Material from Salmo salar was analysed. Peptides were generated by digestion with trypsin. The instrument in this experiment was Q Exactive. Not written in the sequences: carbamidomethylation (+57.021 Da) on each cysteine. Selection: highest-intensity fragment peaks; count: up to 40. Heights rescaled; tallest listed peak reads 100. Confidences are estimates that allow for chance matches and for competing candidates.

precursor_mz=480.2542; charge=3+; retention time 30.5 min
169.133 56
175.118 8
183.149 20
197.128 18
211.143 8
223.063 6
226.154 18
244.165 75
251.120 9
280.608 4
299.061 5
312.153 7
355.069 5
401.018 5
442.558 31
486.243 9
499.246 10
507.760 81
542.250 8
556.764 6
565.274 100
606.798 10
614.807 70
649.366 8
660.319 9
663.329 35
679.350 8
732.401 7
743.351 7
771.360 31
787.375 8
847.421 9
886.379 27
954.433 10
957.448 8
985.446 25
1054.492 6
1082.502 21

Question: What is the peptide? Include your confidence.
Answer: LPVDARPCTGQPK
Estimated confidence: near certain

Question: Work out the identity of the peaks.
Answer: 244.165 -> y2; 787.375 -> y7; 507.760 -> y9^2+; 565.274 -> y10^2+; 614.807 -> y11^2+; 663.329 -> y12^2+; 442.558 -> y12^3+; 211.143 -> b2; 226.154 -> y2-H2O; 499.246 -> y9-NH3^2+; 556.764 -> y10-NH3^2+; 732.401 -> b7-NH3; 183.149 -> a2; 169.133 -> internal PV-CO; 197.128 -> internal PV; 312.153 -> internal PVD